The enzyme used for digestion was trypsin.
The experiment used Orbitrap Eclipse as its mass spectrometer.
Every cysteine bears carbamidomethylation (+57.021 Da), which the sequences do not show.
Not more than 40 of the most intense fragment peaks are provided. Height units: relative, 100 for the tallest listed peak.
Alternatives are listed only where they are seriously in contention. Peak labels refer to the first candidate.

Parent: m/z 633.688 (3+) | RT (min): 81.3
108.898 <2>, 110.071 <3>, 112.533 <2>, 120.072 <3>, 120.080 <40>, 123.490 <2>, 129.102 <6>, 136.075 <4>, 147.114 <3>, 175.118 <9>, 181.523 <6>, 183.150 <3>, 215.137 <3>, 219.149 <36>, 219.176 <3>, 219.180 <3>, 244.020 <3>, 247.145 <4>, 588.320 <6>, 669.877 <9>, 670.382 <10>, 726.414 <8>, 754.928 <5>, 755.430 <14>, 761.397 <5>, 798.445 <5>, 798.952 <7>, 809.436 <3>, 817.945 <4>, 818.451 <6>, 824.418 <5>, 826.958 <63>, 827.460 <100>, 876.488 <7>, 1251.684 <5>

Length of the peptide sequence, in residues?
Its length is 17 residues.

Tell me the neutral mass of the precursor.
The neutral mass is 1898.042 Da, from (m/z − 1.00728) × 3.

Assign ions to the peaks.
| m/z | ion |
|---|---|
| 120.080 | imm(F) |
| 175.118 | y1 |
| 219.149 | a2 |
| 247.145 | b2 |
| 588.320 | y4 |
| 669.877 | y11^2 |
| 670.382 | y11^2 isotope |
| 726.414 | y12^2 |
| 754.928 | y13^2 |
| 798.445 | y14^2 |
| 798.952 | y14^2 isotope |
| 817.945 | y15-H2O^2 |
| 818.451 | y15-NH3^2 |
| 826.958 | y15^2 |
| 827.460 | y15^2 isotope |
| 876.488 | y16^2 |

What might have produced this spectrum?
1. FVGSGIAPIQLLDEQRR - almost certain, 99%

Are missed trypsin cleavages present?
Uncut after R16; total 1.

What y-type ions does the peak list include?
y1, y4, y11, y12, y13, y14, y15 and y16.